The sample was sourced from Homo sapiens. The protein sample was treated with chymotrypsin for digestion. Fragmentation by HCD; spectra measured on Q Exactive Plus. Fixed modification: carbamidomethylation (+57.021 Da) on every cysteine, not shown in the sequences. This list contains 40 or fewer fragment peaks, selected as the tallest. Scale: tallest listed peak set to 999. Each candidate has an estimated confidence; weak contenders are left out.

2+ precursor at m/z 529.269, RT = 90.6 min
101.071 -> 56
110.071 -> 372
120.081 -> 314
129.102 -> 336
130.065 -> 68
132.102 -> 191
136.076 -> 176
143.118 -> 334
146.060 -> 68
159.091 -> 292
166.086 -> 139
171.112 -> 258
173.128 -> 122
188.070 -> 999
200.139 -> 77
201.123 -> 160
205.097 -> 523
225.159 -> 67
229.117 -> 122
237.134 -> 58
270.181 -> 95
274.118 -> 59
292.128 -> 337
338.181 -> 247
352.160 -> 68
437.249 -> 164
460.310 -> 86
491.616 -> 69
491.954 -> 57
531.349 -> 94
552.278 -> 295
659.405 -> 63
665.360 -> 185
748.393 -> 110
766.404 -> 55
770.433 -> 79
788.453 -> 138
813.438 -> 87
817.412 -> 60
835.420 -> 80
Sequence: SLHVDITSW
Confidence: 99%
Chemical formula: C48H72N12O15; Share of listed intensity explained: 45%; Bonds covered: 7 of 8; From protein: Dihydropyrimidinase-related protein 1 (CRMP1, Q14194); Location: 136-144; Order taken from the database: S1-L2
Interpreted peaks: 110.071: imm. H, 159.091: imm. W, 173.128: a2, 201.123: b2, 205.097: y1, 229.117: int. DI, 237.134: int. HV, 274.118: y2-H2O, 292.128: y2, 338.181: b3, 352.160: int. HVD, 437.249: b4, 552.278: b5, 665.360: b6, 748.393: b7-H2O, 766.404: b7, 835.420: b8-H2O